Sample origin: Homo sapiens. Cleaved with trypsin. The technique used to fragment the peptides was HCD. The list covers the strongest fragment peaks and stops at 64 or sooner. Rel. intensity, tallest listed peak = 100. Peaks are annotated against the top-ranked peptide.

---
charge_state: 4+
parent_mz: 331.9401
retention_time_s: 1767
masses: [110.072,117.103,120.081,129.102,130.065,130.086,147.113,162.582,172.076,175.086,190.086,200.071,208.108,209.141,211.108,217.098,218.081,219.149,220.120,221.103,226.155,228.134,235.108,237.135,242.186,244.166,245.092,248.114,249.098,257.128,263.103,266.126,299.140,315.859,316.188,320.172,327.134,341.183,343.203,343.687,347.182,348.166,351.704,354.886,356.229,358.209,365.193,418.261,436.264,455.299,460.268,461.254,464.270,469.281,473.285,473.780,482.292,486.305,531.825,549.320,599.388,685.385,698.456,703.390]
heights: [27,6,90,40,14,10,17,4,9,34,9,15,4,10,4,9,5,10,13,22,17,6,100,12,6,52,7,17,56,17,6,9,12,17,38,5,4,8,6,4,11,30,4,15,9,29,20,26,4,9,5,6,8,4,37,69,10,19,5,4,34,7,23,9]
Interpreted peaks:
110.072 → H immonium
120.081 → F immonium
129.102 → y1-H2O+
130.086 → y1-NH3+
147.113 → y1+
209.141 → int. HV-CO
226.155 → y2-H2O+
228.134 → int. VQ
235.108 → a2+
237.135 → int. HV
242.186 → int. LK
244.166 → y2+
245.092 → b2-H2O+
263.103 → b2+
266.126 → int. QH
341.183 → y3-NH3+
354.886 → y9+++
356.229 → int. LKN
358.209 → y3+
365.193 → int. VQH
418.261 → y7++
455.299 → int. VLKN
469.281 → y4-NH3+
473.780 → y8-NH3++
482.292 → y8++
486.305 → y4+
531.825 → y9++
599.388 → y5+
698.456 → y6+
Assignment: DFVQHVLKNPK
Confidence: very strong
Lower-ranked matches: none
Theoretical neutral mass: 1323.7299 Da
Precursor error: +1.0 ppm
Backbone bonds with an ion: 9 of 10
Source protein: Beta-1,3-galactosyl-O-glycosyl-glycoprotein beta-1,6-N-acetylglucosaminyltransferase 3 (GCNT3, O95395)
Protein's organism: Homo sapiens
Observed mass: 1323.731 Da
Stretches of unproven order: D1-F2